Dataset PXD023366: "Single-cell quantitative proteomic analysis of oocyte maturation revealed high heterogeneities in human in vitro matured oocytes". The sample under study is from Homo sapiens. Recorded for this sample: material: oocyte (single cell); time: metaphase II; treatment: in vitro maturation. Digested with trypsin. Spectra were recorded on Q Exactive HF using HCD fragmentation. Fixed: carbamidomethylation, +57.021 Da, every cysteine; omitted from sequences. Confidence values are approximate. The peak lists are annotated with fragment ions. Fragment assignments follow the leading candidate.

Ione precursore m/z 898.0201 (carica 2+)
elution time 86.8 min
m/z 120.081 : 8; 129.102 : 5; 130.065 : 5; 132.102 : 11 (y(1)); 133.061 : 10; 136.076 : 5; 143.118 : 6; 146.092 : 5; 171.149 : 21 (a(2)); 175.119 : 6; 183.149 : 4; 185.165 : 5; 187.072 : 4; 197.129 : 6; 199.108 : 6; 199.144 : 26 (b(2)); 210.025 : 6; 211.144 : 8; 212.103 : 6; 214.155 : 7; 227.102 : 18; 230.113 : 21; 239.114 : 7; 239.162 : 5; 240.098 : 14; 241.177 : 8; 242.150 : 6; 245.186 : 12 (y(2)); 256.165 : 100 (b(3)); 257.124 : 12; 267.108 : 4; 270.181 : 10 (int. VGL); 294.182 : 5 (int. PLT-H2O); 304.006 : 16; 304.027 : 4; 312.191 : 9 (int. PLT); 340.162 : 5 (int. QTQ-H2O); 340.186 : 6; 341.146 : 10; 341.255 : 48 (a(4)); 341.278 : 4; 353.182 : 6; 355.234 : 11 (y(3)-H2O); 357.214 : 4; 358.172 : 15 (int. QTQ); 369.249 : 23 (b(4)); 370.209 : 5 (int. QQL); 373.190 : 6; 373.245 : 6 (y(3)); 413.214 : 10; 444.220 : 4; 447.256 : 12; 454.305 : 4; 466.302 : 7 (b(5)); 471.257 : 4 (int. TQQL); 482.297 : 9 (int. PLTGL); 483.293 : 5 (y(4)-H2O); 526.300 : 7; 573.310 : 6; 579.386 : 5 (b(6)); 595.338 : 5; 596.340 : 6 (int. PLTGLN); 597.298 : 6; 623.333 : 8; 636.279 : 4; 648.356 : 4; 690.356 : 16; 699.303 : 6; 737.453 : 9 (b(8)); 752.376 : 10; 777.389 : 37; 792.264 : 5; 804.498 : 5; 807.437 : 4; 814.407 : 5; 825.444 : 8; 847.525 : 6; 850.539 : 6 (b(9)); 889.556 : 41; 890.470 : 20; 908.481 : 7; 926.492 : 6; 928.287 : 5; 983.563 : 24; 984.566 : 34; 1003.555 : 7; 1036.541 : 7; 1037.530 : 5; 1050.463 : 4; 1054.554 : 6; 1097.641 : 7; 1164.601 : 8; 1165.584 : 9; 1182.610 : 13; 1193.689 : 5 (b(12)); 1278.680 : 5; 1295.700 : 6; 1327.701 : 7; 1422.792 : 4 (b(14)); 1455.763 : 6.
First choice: VVGLPLTGLNTQTQQLL (99%)
Elemental formula: C80H139N21O25
Explained intensity: 36%
Backbone bonds with an ion: 11 of 16
Organism: Homo sapiens
Residues whose order the peaks leave open: T7-G8, N10-Q12, T13-Q14